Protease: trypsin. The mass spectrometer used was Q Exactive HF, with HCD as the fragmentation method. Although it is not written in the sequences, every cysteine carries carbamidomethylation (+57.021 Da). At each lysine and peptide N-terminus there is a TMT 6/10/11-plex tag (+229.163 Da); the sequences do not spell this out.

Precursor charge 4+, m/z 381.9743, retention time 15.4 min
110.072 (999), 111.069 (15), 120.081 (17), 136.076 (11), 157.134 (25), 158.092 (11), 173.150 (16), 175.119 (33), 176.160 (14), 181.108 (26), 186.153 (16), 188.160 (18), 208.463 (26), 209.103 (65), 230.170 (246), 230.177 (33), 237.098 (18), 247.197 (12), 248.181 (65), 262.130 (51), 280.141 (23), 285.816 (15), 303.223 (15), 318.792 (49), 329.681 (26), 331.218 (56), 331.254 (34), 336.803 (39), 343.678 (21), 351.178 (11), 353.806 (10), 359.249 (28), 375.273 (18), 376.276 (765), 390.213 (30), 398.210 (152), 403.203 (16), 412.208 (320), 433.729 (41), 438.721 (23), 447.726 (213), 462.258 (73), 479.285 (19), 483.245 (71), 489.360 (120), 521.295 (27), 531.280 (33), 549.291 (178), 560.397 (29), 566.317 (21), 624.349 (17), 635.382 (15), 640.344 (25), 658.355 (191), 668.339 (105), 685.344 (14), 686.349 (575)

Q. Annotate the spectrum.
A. 376.28: y1 +K, 489.36: y2 +L, 560.40: y3 +A, 331.22: b1 +T, 462.26: b2 +M, 549.29: b3 +S, 686.35: b4 +H, 343.68: b4++, 412.21: b5++ +H, 447.73: b6++ +A, 483.25: b7++ +A, 359.25: y1-NH3, 531.28: b3-H2O, 668.34: b4-H2O, 403.20: b5-H2O++, 438.72: b6-H2O++, 303.22: a1, 521.30: a3, 658.36: a4, 181.11: int(HA-CO), 209.10: int(HA), 280.14: int(HAA), 351.18: int(HAAA), 110.07: Imm-H, 230.17: intact tag

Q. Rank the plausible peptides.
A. TMSHHAAALK
P(correct): 99%